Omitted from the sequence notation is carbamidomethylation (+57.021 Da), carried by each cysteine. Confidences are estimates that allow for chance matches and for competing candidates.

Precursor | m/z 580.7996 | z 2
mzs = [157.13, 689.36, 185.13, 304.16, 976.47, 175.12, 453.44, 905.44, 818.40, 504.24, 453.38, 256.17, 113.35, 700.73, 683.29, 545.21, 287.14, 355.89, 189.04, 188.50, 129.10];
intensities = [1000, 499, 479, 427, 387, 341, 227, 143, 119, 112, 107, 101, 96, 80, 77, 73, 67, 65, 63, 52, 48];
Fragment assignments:
| m/z | ion |
|---|---|
| 175.12 | y1 |
| 304.16 | y2 |
| 504.24 | y4 |
| 689.36 | y6 |
| 818.40 | y7 |
| 905.44 | y8 |
| 976.47 | y9 |
| 185.13 | b2 |
| 256.17 | b3 |
| 287.14 | y2-NH3 |
| 157.13 | a2 |
Best candidate: AIASEGKAEER
Est. probability: 99%
Elemental formula: C47H81N15O19 | Theoretical neutral mass: 1159.5833 Da | Error: +1.1 ppm | Intensity explained: 81% | Bond coverage: 7 of 10 | Protein match: Negative elongation factor B (NELFB, Q8WX92) | Precursor neutral mass: 1159.585 Da

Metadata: Sample species: Homo sapiens. The technique used to fragment the peptides was HCD.